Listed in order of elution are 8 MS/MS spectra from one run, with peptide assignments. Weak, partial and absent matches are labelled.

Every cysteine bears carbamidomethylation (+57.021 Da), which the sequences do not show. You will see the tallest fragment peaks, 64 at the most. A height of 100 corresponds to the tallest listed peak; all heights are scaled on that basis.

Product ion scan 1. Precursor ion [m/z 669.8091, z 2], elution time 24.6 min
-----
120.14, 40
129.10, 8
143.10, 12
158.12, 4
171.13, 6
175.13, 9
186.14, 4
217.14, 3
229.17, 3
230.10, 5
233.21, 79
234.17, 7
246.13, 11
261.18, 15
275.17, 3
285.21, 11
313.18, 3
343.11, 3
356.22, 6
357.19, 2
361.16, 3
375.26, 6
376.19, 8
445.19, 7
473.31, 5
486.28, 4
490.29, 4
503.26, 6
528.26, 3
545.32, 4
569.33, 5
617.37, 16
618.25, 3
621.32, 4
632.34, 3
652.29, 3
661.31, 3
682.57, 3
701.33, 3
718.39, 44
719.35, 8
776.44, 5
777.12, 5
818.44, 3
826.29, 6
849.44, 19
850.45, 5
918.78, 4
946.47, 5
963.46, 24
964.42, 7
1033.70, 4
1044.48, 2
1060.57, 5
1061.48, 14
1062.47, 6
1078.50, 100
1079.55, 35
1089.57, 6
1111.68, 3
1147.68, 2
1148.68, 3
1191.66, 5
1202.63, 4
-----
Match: FIDNMTNQEAR (very strong, 99%)
Molecular formula: C55H87N17O20S
Identified fragments:
-----
120.14, 40 ?
129.10, 8 ?
143.10, 12 ?
158.12, 4 y1-NH3
171.13, 6 ?
175.13, 9 y1
186.14, 4 ?
217.14, 3 ?
229.17, 3 y2-NH3
230.10, 5 ?
233.21, 79 a2
234.17, 7 ?
246.13, 11 y2
261.18, 15 b2
275.17, 3 ?
285.21, 11 ?
313.18, 3 ?
343.11, 3 ?
356.22, 6 ?
357.19, 2 ?
361.16, 3 ?
375.26, 6 y3
376.19, 8 b3
445.19, 7 ?
473.31, 5 ?
486.28, 4 y4-NH3
490.29, 4 b4
503.26, 6 y4
528.26, 3 ?
545.32, 4 ?
569.33, 5 ?
617.37, 16 y5
618.25, 3 y5 isotope
621.32, 4 b5
632.34, 3 ?
652.29, 3 ?
661.31, 3 ?
682.57, 3 ?
701.33, 3 y6-NH3
718.39, 44 y6
719.35, 8 y6 isotope
776.44, 5 ?
777.12, 5 ?
818.44, 3 b7-H2O
826.29, 6 ?
849.44, 19 y7
850.45, 5 y7 isotope
918.78, 4 ?
946.47, 5 ?
963.46, 24 y8
964.42, 7 b8
1033.70, 4 ?
1044.48, 2 ?
1060.57, 5 ?
1061.48, 14 y9-NH3
1062.47, 6 y9-NH3 isotope
1078.50, 100 y9
1079.55, 35 y9 isotope
1089.57, 6 ?
1111.68, 3 ?
1147.68, 2 ?
1148.68, 3 ?
1191.66, 5 y10
1202.63, 4 ?
-----

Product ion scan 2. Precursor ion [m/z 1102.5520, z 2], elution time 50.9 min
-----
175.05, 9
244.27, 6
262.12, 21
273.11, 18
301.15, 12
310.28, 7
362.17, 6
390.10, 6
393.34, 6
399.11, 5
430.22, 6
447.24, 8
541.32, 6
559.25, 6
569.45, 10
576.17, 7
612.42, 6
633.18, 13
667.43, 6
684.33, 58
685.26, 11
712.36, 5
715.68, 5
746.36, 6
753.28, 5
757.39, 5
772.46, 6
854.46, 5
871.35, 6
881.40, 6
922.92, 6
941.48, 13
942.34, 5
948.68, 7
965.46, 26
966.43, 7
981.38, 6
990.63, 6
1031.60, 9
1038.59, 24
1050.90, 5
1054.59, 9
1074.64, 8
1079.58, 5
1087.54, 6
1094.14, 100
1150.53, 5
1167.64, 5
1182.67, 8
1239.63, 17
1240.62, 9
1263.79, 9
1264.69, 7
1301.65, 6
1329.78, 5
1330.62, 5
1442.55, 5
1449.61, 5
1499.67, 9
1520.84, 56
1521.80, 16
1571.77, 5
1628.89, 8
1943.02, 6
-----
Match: RVLAEDAGEIQFVAENAESR (very strong, 99%)
Molecular formula: C93H150N28O34 | Protein's organism: Homo sapiens
Identified fragments:
-----
175.05, 9 y1
244.27, 6 y2-H2O
262.12, 21 y2
273.11, 18 ?
301.15, 12 ?
310.28, 7 ?
362.17, 6 ?
390.10, 6 ?
393.34, 6 ?
399.11, 5 ?
430.22, 6 ?
447.24, 8 ?
541.32, 6 a5
559.25, 6 y5-NH3
569.45, 10 b5
576.17, 7 y5
612.42, 6 ?
633.18, 13 ?
667.43, 6 b6-NH3
684.33, 58 b6
685.26, 11 b6 isotope
712.36, 5 ?
715.68, 5 ?
746.36, 6 ?
753.28, 5 ?
757.39, 5 ?
772.46, 6 ?
854.46, 5 ?
871.35, 6 ?
881.40, 6 ?
922.92, 6 ?
941.48, 13 b9
942.34, 5 b9 isotope
948.68, 7 ?
965.46, 26 ?
966.43, 7 ?
981.38, 6 ?
990.63, 6 ?
1031.60, 9 ?
1038.59, 24 ?
1050.90, 5 ?
1054.59, 9 b10
1074.64, 8 ?
1079.58, 5 ?
1087.54, 6 ?
1094.14, 100 ?
1150.53, 5 y10
1167.64, 5 ?
1182.67, 8 b11
1239.63, 17 ?
1240.62, 9 ?
1263.79, 9 y11
1264.69, 7 y11 isotope
1301.65, 6 a12
1329.78, 5 b12
1330.62, 5 b12 isotope
1442.55, 5 ?
1449.61, 5 y13
1499.67, 9 b14
1520.84, 56 y14
1521.80, 16 y14 isotope
1571.77, 5 ?
1628.89, 8 b15
1943.02, 6 b18
-----

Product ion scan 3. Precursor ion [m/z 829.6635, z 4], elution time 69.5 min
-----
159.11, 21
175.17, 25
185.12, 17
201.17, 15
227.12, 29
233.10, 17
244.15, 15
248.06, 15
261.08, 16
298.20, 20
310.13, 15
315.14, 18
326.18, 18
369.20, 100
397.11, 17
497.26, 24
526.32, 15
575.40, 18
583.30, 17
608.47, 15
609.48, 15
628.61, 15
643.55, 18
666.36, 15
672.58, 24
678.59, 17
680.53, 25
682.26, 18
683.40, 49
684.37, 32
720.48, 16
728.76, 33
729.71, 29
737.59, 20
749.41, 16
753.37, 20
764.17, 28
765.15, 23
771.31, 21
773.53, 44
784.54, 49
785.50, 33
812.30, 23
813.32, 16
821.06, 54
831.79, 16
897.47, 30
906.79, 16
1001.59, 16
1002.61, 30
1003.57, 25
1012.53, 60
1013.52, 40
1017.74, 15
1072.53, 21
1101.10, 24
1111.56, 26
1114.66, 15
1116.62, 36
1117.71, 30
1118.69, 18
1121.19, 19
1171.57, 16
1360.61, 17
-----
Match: DPIAKPSPPVNPEAIDTTCNSVDLTWQPPR (strong, 90%)
Molecular formula: C145H227N39O48S | Protein's organism: Homo sapiens
Identified fragments:
-----
159.11, 21 imm W
175.17, 25 y1
185.12, 17 a2 or y3 2+
201.17, 15 ?
227.12, 29 ?
233.10, 17 ?
244.15, 15 ?
248.06, 15 ?
261.08, 16 ?
298.20, 20 a3
310.13, 15 ?
315.14, 18 ?
326.18, 18 b3
369.20, 100 y3
397.11, 17 b4
497.26, 24 y4
526.32, 15 ?
575.40, 18 ?
583.30, 17 ?
608.47, 15 ?
609.48, 15 ?
628.61, 15 ?
643.55, 18 ?
666.36, 15 y5-NH3
672.58, 24 ?
678.59, 17 ?
680.53, 25 ?
682.26, 18 ?
683.40, 49 y5
684.37, 32 ?
720.48, 16 ?
728.76, 33 ?
729.71, 29 ?
737.59, 20 ?
749.41, 16 ?
753.37, 20 ?
764.17, 28 b15 2+
765.15, 23 ?
771.31, 21 ?
773.53, 44 ?
784.54, 49 y6
785.50, 33 ?
812.30, 23 ?
813.32, 16 ?
821.06, 54 ?
831.79, 16 ?
897.47, 30 y7
906.79, 16 ?
1001.59, 16 ?
1002.61, 30 b10 or b19 2+
1003.57, 25 ?
1012.53, 60 y8
1013.52, 40 y8 isotope
1017.74, 15 ?
1072.53, 21 ?
1101.10, 24 ?
1111.56, 26 y9
1114.66, 15 ?
1116.62, 36 b11
1117.71, 30 b11 isotope
1118.69, 18 ?
1121.19, 19 ?
1171.57, 16 ?
1360.61, 17 ?
-----

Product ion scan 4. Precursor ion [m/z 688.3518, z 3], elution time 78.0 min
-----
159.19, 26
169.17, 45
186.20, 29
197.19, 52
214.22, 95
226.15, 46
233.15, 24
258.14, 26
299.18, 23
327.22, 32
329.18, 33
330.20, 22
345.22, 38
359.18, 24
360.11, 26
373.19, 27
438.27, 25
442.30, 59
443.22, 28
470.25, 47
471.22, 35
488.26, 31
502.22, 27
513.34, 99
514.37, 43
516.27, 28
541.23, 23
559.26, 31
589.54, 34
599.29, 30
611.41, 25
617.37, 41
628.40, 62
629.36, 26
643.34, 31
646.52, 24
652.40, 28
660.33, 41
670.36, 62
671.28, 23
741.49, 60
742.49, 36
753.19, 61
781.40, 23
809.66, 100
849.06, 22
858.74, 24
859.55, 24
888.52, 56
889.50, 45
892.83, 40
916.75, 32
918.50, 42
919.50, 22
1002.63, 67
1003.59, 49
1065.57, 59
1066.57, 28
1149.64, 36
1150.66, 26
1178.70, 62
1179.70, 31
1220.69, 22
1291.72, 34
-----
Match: (+42.01)-MATRGGAGVAM(+15.99)AVWSLLSAR (moderate, 75%); alternatively (+42.01)-M(+15.99)ATRGGAGVAMAVWSLLSAR (very weak, 15%)
Localization is not certain.
Protein's organism: Homo sapiens
Identified fragments, assuming the first:
-----
159.19, 26 imm W
169.17, 45 ?
186.20, 29 ?
197.19, 52 ?
214.22, 95 ?
226.15, 46 ?
233.15, 24 ?
258.14, 26 ?
299.18, 23 ?
327.22, 32 ?
329.18, 33 ?
330.20, 22 ?
345.22, 38 ?
359.18, 24 ?
360.11, 26 ?
373.19, 27 ?
438.27, 25 ?
442.30, 59 ?
443.22, 28 ?
470.25, 47 ?
471.22, 35 ?
488.26, 31 ?
502.22, 27 b4
513.34, 99 ?
514.37, 43 ?
516.27, 28 ?
541.23, 23 b5-H2O or y5-H2O
559.26, 31 y5 or b5
589.54, 34 ?
599.29, 30 ?
611.41, 25 ?
617.37, 41 ?
628.40, 62 ?
629.36, 26 ?
643.34, 31 ?
646.52, 24 y6
652.40, 28 ?
660.33, 41 y12 2+
670.36, 62 ?
671.28, 23 ?
741.49, 60 ?
742.49, 36 ?
753.19, 61 y15 2+ or b15 2+
781.40, 23 y16 2+
809.66, 100 b16 2+
849.06, 22 ?
858.74, 24 ?
859.55, 24 y17 2+
888.52, 56 ?
889.50, 45 ?
892.83, 40 ?
916.75, 32 ?
918.50, 42 ?
919.50, 22 ?
1002.63, 67 y9
1003.59, 49 y9 isotope
1065.57, 59 ?
1066.57, 28 ?
1149.64, 36 y10
1150.66, 26 y10 isotope
1178.70, 62 ?
1179.70, 31 ?
1220.69, 22 y11
1291.72, 34 ?
-----

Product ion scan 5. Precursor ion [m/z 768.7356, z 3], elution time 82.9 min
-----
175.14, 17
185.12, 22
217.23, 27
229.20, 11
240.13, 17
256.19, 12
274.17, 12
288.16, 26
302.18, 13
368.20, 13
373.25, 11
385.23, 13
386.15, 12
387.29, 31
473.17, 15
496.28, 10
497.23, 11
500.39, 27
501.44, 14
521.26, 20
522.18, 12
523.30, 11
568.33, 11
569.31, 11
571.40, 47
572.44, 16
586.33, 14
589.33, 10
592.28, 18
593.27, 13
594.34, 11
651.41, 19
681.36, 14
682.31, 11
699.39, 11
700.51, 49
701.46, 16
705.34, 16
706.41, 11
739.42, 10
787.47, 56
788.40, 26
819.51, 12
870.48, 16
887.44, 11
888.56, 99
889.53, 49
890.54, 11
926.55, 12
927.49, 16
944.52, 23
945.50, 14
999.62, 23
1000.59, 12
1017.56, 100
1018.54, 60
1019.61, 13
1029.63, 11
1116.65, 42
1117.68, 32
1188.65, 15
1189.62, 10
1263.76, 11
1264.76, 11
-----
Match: IAAENSIGMGPFVETSEALVIR (very strong, 99%)
Molecular formula: C101H166N26O33S | Protein's organism: Homo sapiens
Identified fragments:
-----
175.14, 17 y1
185.12, 22 b2
217.23, 27 ?
229.20, 11 ?
240.13, 17 ?
256.19, 12 b3
274.17, 12 ?
288.16, 26 y2
302.18, 13 ?
368.20, 13 ?
373.25, 11 ?
385.23, 13 b4
386.15, 12 ?
387.29, 31 y3
473.17, 15 ?
496.28, 10 ?
497.23, 11 ?
500.39, 27 y4
501.44, 14 ?
521.26, 20 b11 2+
522.18, 12 ?
523.30, 11 ?
568.33, 11 b6-H2O
569.31, 11 ?
571.40, 47 y5
572.44, 16 y5 isotope
586.33, 14 b6
589.33, 10 ?
592.28, 18 ?
593.27, 13 ?
594.34, 11 ?
651.41, 19 ?
681.36, 14 b7-H2O or y12 2+
682.31, 11 ?
699.39, 11 b7
700.51, 49 y6
701.46, 16 y6 isotope
705.34, 16 ?
706.41, 11 ?
739.42, 10 b8-NH3
787.47, 56 y7
788.40, 26 y7 isotope
819.51, 12 ?
870.48, 16 y8-H2O or b9-NH3
887.44, 11 b9
888.56, 99 y8
889.53, 49 y8 isotope
890.54, 11 ?
926.55, 12 b10-H2O
927.49, 16 b10-NH3
944.52, 23 b10
945.50, 14 b10 isotope
999.62, 23 ?
1000.59, 12 ?
1017.56, 100 y9
1018.54, 60 y9 isotope
1019.61, 13 ?
1029.63, 11 ?
1116.65, 42 y10
1117.68, 32 y10 isotope
1188.65, 15 b12
1189.62, 10 b12 isotope
1263.76, 11 y11
1264.76, 11 y11 isotope
-----

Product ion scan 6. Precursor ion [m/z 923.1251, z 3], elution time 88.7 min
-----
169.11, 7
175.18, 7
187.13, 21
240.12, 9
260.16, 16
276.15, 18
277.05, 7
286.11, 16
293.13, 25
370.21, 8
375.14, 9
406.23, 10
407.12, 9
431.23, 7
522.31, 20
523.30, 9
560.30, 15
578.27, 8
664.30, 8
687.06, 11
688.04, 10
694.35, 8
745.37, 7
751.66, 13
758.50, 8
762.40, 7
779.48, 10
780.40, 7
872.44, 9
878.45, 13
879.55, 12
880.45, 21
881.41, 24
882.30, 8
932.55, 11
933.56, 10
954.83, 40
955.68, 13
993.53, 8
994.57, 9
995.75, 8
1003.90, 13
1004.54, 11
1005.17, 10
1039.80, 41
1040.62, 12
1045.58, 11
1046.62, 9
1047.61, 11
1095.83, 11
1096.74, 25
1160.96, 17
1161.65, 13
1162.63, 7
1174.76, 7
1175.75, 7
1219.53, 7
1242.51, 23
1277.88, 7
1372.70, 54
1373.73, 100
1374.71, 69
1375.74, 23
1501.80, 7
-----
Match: EGVYELAVFQMKPGGPALWGDAFER (strong, 90%)
Molecular formula: C128H187N31O36S | Protein's organism: Homo sapiens
Identified fragments:
-----
169.11, 7 b2-H2O
175.18, 7 y1
187.13, 21 b2
240.12, 9 ?
260.16, 16 ?
276.15, 18 ?
277.05, 7 ?
286.11, 16 b3
293.13, 25 ?
370.21, 8 ?
375.14, 9 ?
406.23, 10 ?
407.12, 9 ?
431.23, 7 ?
522.31, 20 y4
523.30, 9 y4 isotope
560.30, 15 b5-H2O
578.27, 8 b5
664.30, 8 ?
687.06, 11 y13 2+
688.04, 10 ?
694.35, 8 y6
745.37, 7 b7-NH3
751.66, 13 ?
758.50, 8 ?
762.40, 7 b7
779.48, 10 ?
780.40, 7 ?
872.44, 9 ?
878.45, 13 ?
879.55, 12 ?
880.45, 21 y7
881.41, 24 ?
882.30, 8 ?
932.55, 11 ?
933.56, 10 ?
954.83, 40 ?
955.68, 13 ?
993.53, 8 y8
994.57, 9 y18-H2O 2+
995.75, 8 ?
1003.90, 13 y18 2+
1004.54, 11 ?
1005.17, 10 ?
1039.80, 41 ?
1040.62, 12 ?
1045.58, 11 ?
1046.62, 9 ?
1047.61, 11 y9-NH3
1095.83, 11 y20 2+
1096.74, 25 ?
1160.96, 17 ?
1161.65, 13 y10
1162.63, 7 y10 isotope
1174.76, 7 ?
1175.75, 7 ?
1219.53, 7 ?
1242.51, 23 ?
1277.88, 7 ?
1372.70, 54 y13
1373.73, 100 ?
1374.71, 69 ?
1375.74, 23 ?
1501.80, 7 ?
-----

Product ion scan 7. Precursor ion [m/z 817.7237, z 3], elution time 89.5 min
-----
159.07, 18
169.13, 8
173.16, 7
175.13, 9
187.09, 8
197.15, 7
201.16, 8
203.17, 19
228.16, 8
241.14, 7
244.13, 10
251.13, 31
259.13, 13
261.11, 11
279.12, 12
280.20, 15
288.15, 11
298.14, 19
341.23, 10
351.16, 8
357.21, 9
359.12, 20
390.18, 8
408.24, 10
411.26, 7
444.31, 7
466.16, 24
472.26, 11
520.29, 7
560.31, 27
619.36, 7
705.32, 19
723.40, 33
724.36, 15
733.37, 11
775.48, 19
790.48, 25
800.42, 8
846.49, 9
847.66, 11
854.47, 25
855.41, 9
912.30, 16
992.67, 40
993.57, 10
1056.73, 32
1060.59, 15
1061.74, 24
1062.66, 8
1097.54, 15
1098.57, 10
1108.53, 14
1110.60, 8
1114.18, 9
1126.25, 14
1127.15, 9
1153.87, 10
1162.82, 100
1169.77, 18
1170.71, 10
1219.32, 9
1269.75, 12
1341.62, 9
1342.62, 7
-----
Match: DGDAIINVQAIDEGWMYGTVQR (very strong, 99%)
Molecular formula: C106H163N29O36S | Protein's organism: Homo sapiens
Identified fragments:
-----
159.07, 18 imm W
169.13, 8 ?
173.16, 7 b2
175.13, 9 y1
187.09, 8 ?
197.15, 7 ?
201.16, 8 ?
203.17, 19 ?
228.16, 8 ?
241.14, 7 ?
244.13, 10 ?
251.13, 31 ?
259.13, 13 ?
261.11, 11 ?
279.12, 12 ?
280.20, 15 ?
288.15, 11 b3
298.14, 19 ?
341.23, 10 ?
351.16, 8 ?
357.21, 9 ?
359.12, 20 b4
390.18, 8 ?
408.24, 10 ?
411.26, 7 ?
444.31, 7 a5
466.16, 24 ?
472.26, 11 b5
520.29, 7 ?
560.31, 27 y5
619.36, 7 ?
705.32, 19 y6-H2O
723.40, 33 y6
724.36, 15 y6 isotope
733.37, 11 ?
775.48, 19 ?
790.48, 25 b15-H2O 2+
800.42, 8 ?
846.49, 9 ?
847.66, 11 ?
854.47, 25 y7
855.41, 9 y7 isotope
912.30, 16 ?
992.67, 40 ?
993.57, 10 ?
1056.73, 32 ?
1060.59, 15 ?
1061.74, 24 ?
1062.66, 8 ?
1097.54, 15 y9
1098.57, 10 y9 isotope
1108.53, 14 ?
1110.60, 8 b11
1114.18, 9 ?
1126.25, 14 ?
1127.15, 9 ?
1153.87, 10 ?
1162.82, 100 ?
1169.77, 18 ?
1170.71, 10 ?
1219.32, 9 ?
1269.75, 12 ?
1341.62, 9 y11
1342.62, 7 y11 isotope
-----

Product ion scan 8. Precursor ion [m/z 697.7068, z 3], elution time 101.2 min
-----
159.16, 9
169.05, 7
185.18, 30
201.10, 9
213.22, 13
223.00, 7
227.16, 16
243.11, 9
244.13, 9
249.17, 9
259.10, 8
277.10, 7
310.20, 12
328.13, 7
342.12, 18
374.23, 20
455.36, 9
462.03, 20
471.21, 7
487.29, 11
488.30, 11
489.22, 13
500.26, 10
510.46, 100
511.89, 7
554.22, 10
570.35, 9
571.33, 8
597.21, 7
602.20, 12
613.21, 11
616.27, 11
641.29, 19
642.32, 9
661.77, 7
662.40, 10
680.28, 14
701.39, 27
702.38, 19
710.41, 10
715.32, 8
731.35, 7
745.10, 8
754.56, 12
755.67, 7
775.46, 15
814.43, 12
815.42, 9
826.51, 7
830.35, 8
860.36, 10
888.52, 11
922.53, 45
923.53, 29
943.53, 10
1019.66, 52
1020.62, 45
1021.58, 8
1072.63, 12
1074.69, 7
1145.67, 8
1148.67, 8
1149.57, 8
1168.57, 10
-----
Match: VIDPEFLEEPPALAFLYK (very strong, 99%)
Molecular formula: C102H151N19O28 | Protein's organism: Homo sapiens
Identified fragments:
-----
159.16, 9 ?
169.05, 7 ?
185.18, 30 a2
201.10, 9 ?
213.22, 13 b2
223.00, 7 ?
227.16, 16 ?
243.11, 9 ?
244.13, 9 ?
249.17, 9 ?
259.10, 8 ?
277.10, 7 ?
310.20, 12 y2
328.13, 7 b3
342.12, 18 ?
374.23, 20 ?
455.36, 9 ?
462.03, 20 y8 2+
471.21, 7 ?
487.29, 11 ?
488.30, 11 ?
489.22, 13 ?
500.26, 10 ?
510.46, 100 y9 2+
511.89, 7 ?
554.22, 10 b5
570.35, 9 y4
571.33, 8 ?
597.21, 7 ?
602.20, 12 ?
613.21, 11 ?
616.27, 11 ?
641.29, 19 y5
642.32, 9 y5 isotope
661.77, 7 ?
662.40, 10 ?
680.28, 14 ?
701.39, 27 b6
702.38, 19 ?
710.41, 10 ?
715.32, 8 ?
731.35, 7 ?
745.10, 8 ?
754.56, 12 y6
755.67, 7 y6 isotope
775.46, 15 ?
814.43, 12 b7
815.42, 9 ?
826.51, 7 ?
830.35, 8 ?
860.36, 10 ?
888.52, 11 ?
922.53, 45 y8
923.53, 29 y8 isotope
943.53, 10 b8
1019.66, 52 y9
1020.62, 45 ?
1021.58, 8 ?
1072.63, 12 b9
1074.69, 7 ?
1145.67, 8 ?
1148.67, 8 y10
1149.57, 8 ?
1168.57, 10 ?
-----

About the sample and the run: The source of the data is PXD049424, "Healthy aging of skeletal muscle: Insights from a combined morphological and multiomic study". Derived from Homo sapiens. Experimental condition: material: skeletal muscle biopsy; clinical group: healthy (no neuromuscular disorder); extract: whole tissue protein lysate, tryptic digest. The enzyme used for digestion was trypsin. Mass spectrometer: Orbitrap Fusion Lumos. Fragmentation method: HCD. Low-resolution MS/MS; allow 0.5 m/z on fragment masses.